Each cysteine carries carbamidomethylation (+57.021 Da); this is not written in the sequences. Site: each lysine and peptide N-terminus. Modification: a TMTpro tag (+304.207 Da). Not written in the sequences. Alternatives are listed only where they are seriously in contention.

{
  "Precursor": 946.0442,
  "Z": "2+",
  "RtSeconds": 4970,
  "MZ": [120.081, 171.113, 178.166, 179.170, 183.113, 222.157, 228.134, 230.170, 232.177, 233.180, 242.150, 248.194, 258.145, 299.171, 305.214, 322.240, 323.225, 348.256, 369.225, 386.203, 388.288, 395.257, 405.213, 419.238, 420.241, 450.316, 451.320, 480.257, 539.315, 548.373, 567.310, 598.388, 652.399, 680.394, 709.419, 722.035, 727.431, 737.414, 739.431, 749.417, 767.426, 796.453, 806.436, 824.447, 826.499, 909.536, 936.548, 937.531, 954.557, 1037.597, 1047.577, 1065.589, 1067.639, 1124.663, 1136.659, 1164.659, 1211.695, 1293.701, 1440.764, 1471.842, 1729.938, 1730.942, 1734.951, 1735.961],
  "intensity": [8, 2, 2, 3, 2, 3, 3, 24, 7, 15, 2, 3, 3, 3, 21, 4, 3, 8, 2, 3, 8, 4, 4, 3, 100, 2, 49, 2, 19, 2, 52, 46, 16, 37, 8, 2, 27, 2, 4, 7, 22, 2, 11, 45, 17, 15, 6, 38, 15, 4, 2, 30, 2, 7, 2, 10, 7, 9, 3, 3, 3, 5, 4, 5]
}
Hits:
1. DFLSGIQVEFK - almost certain, 99%
Monoisotopic mass: 1890.0748 Da; Error: -0.5 ppm; Explained intensity: 85%; Bond coverage: 10 of 10; Residues the ladder does not order: none
Identified fragments: 120.08 imm F, 171.11 int(GI), 228.13 int(QV), 242.15 int(IQ), 258.15 int(LSG), 299.17 int(GIQ), 305.21 intact tag, 386.20 int(SGIQ), 405.21 int(FLSG), 420.24 b1, 451.32 y1, 539.32 a2, 567.31 b2, 598.39 y2, 652.40 a3, 680.39 b3, 709.42 y3-H2O, 727.43 y3, 739.43 a4, 749.42 b4-H2O, 767.43 b4, 796.45 a5, 806.44 b5-H2O, 824.45 b5, 826.50 y4, 909.54 a6, 936.55 y5-H2O, 937.53 b6, 954.56 y5, 1037.60 a7, 1047.58 b7-H2O, 1065.59 b7, 1067.64 y6, 1124.66 y7, 1136.66 a8, 1164.66 b8, 1211.70 y8, 1293.70 b9, 1440.76 b10, 1471.84 y10

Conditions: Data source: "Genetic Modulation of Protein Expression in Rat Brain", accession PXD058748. Sample: Rattus norvegicus. Sample details: material: whole brain. The digest was prepared with trypsin. The peptide ions were fragmented by HCD; the mass spectrometer was Orbitrap Fusion.